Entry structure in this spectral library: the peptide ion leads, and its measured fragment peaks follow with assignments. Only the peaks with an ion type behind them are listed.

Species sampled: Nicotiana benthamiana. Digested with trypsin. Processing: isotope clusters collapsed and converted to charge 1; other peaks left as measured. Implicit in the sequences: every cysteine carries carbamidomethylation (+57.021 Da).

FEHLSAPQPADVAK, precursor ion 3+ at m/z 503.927
m_z 600.3348 | relInt 100 | ion y6
m_z 685.3300 | relInt 42 | ion b6
m_z 120.0807 | relInt 34 | ion immonium F
m_z 667.3190 | relInt 33 | ion b6-H2O
m_z 129.1021 | relInt 19 | ion y1-H2O
m_z 110.0712 | relInt 17 | ion immonium H
m_z 147.1127 | relInt 15 | ion y1
m_z 383.1922 | relInt 13 | ion internal PADV
m_z 284.1239 | relInt 13 | ion internal PAD
m_z 782.3826 | relInt 13 | ion b7
m_z 808.4205 | relInt 12 | ion y8-NH3
m_z 711.3671 | relInt 12 | ion y7-NH3
m_z 101.0708 | relInt 11 | ion immonium Q
m_z 414.1766 | relInt 8 | ion b3
m_z 454.2279 | relInt 8 | ion internal PADVA
m_z 614.2938 | relInt 6 | ion b5
m_z 527.2607 | relInt 6 | ion b4
m_z 130.0861 | relInt 6 | ion y1-NH3
m_z 317.2183 | relInt 6 | ion y3
m_z 382.6888 | relInt 5 | ion b7-H2O++
m_z 825.4459 | relInt 5 | ion y8
m_z 596.2839 | relInt 5 | ion b5-H2O
m_z 657.3359 | relInt 5 | ion a6
m_z 218.1499 | relInt 5 | ion y2
m_z 432.2450 | relInt 4 | ion y4
Conf.: 99%